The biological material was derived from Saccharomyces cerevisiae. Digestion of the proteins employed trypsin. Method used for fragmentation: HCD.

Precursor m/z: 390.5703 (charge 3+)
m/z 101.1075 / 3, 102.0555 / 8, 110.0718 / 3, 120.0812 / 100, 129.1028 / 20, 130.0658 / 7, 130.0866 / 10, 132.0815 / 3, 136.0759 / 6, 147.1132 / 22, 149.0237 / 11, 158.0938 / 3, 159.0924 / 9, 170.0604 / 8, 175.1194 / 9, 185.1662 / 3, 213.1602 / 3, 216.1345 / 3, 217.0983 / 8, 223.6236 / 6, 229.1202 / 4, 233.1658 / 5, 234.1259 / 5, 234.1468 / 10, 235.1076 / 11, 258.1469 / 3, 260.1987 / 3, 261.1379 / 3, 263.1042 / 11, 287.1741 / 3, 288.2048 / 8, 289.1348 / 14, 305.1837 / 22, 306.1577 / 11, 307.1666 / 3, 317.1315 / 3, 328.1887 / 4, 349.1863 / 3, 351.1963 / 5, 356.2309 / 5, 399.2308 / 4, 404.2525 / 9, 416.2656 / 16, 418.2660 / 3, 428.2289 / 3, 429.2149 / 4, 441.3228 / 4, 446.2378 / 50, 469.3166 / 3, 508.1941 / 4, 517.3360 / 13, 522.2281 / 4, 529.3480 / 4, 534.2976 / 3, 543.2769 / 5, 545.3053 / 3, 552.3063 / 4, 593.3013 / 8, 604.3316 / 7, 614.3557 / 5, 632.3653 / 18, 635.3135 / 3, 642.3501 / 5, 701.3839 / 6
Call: KLNIPGELGTK, probability 99%
Formula: C52H92N14O16 | Precursor mass error: +6.4 ppm | Share of listed intensity explained: 21% | Measured neutral mass: 1168.689 Da
Peak assignments: a1 101.1075, Imm-E 102.0555, y1-H2O 129.1028, y1-NH3 130.0866, y1 147.1132, y3-H2O 287.1741, y3 305.1837, y7^2+ 351.1963, b3 356.2309, y4 418.2660, a4 441.3228, b4 469.3166, y6 604.3316, y7 701.3839